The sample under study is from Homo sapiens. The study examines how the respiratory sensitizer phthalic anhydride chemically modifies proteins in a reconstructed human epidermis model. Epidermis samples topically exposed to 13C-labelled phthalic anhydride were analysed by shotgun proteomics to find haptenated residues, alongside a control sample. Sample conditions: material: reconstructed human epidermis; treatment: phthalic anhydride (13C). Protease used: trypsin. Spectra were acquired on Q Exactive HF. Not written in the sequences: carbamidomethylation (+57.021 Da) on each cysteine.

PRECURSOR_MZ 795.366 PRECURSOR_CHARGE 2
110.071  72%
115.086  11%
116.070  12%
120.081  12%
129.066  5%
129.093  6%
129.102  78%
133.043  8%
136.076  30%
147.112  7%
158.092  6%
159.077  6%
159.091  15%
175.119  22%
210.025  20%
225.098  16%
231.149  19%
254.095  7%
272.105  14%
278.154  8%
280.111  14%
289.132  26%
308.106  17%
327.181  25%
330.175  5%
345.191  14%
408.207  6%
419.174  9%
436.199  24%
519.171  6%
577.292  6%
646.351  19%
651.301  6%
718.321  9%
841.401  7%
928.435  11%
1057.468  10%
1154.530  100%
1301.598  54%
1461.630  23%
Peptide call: KCFPESYTTEATR
Confidence in the match: 99%
Elemental formula: C68H104N18O24S
Calculated monoisotopic mass: 1588.7192 Da
Intensity explained: 54%
Precursor neutral mass: 1588.717 Da
Peak annotations: {"immonium F": 120.081, "immonium C(cam)": 133.043, "immonium Y": 136.076, "y1-NH3": 158.092, "y1": 175.119, "b2-NH3": 272.105, "int. CF-CO": 280.111, "b2": 289.132, "int. CF": 308.106, "y3-NH3": 330.175, "a3": 408.207, "b3-NH3": 419.174, "b3": 436.199, "y5": 577.292, "y11++": 651.301, "y7": 841.401, "y8": 928.435, "y9": 1057.468, "y10": 1154.530, "y11": 1301.598, "y12": 1461.630}